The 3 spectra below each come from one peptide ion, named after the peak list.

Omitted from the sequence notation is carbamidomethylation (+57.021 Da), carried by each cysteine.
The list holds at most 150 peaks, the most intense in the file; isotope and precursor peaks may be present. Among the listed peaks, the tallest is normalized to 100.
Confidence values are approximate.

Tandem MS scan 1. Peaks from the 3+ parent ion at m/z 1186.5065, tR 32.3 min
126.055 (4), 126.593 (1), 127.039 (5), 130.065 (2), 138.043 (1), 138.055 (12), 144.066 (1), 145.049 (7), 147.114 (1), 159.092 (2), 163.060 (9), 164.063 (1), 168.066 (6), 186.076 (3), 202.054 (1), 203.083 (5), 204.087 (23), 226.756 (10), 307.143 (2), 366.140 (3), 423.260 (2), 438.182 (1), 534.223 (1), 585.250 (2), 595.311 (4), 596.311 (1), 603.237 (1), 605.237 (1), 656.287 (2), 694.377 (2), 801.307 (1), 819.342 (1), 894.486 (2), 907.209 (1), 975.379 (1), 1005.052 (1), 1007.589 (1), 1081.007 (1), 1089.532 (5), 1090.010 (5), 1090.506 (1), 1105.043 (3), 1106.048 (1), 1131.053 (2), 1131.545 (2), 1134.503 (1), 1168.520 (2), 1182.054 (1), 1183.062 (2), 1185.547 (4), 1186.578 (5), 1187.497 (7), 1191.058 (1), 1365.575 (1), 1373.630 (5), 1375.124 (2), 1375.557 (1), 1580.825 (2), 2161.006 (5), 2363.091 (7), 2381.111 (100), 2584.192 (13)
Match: GDSSN[Glycan:HexNAc2Hex6]HSSGNLDISIVGDYIK via the M+1 peak
Conf.: good, 90%
Other contenders: n/a
Mods: an N-glycan of composition HexNAc2Hex6 on N5; Source protein: Snake venom 5'-nucleotidase (A0A1L8D667); Protein positions: 501-521; Residues whose order the peaks leave open: G1-H6, S7-D12, S14-I15, G17-D18, Y19-I20
Fragment annotation:
ox HexNAc fragment: 138.055
ox HexNAc fragment: 144.066
y1: 147.114
ox HexNAc-2H2O: 168.066
ox HexNAc-H2O: 186.076
ox HexNAc: 204.087
ox HexHexNAc: 366.140
y3: 423.260
y5: 595.311
y5 13C: 596.311
y6: 694.377
y8: 894.486
y9: 1007.589
Y0²⁺: 1089.532
Y3²⁺: 1373.630
y15: 1580.825
Y1: 2381.111
Y2: 2584.192

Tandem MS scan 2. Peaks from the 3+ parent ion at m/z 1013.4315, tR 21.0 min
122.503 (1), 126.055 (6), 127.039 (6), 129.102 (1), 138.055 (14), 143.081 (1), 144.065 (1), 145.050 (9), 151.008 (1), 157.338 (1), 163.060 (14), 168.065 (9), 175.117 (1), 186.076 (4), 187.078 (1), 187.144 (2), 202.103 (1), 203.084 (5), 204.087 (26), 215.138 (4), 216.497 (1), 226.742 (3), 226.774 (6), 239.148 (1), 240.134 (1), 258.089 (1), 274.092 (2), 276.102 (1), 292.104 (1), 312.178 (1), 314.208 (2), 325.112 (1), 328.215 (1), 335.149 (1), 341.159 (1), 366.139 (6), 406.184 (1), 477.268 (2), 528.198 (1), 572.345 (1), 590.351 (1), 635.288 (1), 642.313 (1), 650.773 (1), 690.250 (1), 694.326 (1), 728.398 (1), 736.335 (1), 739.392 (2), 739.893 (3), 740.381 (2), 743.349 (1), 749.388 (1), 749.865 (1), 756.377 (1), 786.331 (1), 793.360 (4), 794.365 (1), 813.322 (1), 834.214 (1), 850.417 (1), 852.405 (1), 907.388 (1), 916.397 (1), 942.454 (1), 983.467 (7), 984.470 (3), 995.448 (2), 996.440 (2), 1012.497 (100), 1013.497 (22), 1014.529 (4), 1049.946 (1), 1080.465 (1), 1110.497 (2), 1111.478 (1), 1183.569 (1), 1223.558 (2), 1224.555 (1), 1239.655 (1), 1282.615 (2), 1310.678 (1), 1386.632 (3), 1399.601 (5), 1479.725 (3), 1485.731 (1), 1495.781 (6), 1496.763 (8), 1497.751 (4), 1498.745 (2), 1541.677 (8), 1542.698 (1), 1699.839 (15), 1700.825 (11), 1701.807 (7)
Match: TIVYLN[Glycan:HexNAc2Hex7]GTTQACR via the M+1 peak
Conf.: good, 90%
Other contenders: n/a
Mods: an N-glycan of composition HexNAc2Hex7 on N6; Source protein: Snake venom 5'-nucleotidase (A0A1L8D667); Protein positions: 329-341; Residues whose order the peaks leave open: T1-I2, T9-Q10
Fragment annotation:
ox HexNAc fragment: 138.055
ox HexNAc fragment: 144.065
ox HexNAc-2H2O: 168.065
y1: 175.117
ox HexNAc-H2O: 186.076
ox HexNAc-H2O 13C: 187.078
a2: 187.144
ox HexNAc: 204.087
b2: 215.138
b3: 314.208
y2: 335.149
ox HexHexNAc: 366.139
y3: 406.184
b4: 477.268
ox Hex2HexNAc: 528.198
b5-H2O: 572.345
b5: 590.351
y5: 635.288
y6: 736.335
y7: 793.360
y7 13C: 794.365
Y1²⁺: 850.417
y8: 907.388
y10: 1183.569
y11: 1282.615
Y0: 1496.763
Y1: 1699.839

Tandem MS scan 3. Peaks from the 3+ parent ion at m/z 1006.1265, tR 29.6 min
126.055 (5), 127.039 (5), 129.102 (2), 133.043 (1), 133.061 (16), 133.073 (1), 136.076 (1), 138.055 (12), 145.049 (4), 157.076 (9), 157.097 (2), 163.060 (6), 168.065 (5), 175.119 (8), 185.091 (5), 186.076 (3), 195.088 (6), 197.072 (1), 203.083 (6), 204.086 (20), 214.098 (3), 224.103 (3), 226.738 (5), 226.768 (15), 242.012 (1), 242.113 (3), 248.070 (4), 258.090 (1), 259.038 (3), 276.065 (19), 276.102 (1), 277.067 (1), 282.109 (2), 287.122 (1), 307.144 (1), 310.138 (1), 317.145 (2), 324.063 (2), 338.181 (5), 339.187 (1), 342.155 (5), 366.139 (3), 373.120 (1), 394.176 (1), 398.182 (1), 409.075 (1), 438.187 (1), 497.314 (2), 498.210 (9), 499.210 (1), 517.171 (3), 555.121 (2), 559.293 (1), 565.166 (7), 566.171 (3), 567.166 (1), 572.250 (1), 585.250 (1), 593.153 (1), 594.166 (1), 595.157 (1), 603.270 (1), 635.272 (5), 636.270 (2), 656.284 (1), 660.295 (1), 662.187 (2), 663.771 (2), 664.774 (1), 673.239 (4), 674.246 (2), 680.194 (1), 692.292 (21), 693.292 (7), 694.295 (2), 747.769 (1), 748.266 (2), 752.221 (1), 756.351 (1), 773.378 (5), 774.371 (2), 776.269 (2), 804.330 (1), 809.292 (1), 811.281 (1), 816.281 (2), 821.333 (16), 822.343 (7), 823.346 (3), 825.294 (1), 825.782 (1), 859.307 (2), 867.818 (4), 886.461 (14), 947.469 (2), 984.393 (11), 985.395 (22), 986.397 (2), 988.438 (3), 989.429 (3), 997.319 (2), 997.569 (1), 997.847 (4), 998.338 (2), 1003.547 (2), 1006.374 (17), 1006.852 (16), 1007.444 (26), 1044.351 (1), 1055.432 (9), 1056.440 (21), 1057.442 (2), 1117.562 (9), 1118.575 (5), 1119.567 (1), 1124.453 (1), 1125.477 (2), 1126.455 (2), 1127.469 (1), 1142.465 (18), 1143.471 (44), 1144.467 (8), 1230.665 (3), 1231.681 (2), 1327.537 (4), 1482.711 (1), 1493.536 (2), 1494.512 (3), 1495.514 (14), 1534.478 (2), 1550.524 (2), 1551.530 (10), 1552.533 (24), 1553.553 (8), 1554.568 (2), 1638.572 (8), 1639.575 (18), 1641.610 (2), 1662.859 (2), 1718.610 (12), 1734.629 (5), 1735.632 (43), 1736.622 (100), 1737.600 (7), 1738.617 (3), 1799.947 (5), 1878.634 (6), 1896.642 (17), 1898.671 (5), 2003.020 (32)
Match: GHFFNGIIPQN[Glycan:HexNAc2Hex5]ESLVK
Conf.: good, 90%
Other contenders: n/a
Mods: an N-glycan of composition HexNAc2Hex5 on N11; Precursor mass error: -0.6 ppm; Residues whose order the peaks leave open: G1-H2, F4-N5, G6-I7, P9-K16
Fragment annotation:
y1-H2O: 129.102
ox HexNAc fragment: 138.055
ox HexNAc-2H2O: 168.065
ox HexNAc-H2O: 186.076
b2: 195.088
ox HexNAc: 204.086
b3: 342.155
ox HexHexNAc: 366.139
b5: 603.270
b7: 773.378
b8: 886.461
Y0: 1799.947
Y1: 2003.020

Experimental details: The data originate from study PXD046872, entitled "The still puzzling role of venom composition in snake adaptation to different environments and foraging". Venoms from five sympatric pit viper species (Bothrocophias hyoprora, Bothrops taeniatus, Bothrops bilineatus smaragdinus, Bothrops brazili, Bothrops atrox) collected in the wild in the Amazon rainforest were compared. The aim was to see whether venom composition relates to arboreal versus terrestrial habitat or to species dispersal. Venom gland transcriptomes served as the database for shotgun proteomics of venoms pooled per species, each injected three times. Experimental condition: material: venom (pooled per species); extract: in-solution tryptic digest (FASP); setting: wild-caught, Amazon rainforest. Digested with trypsin. Which instrument? Orbitrap Exploris 480.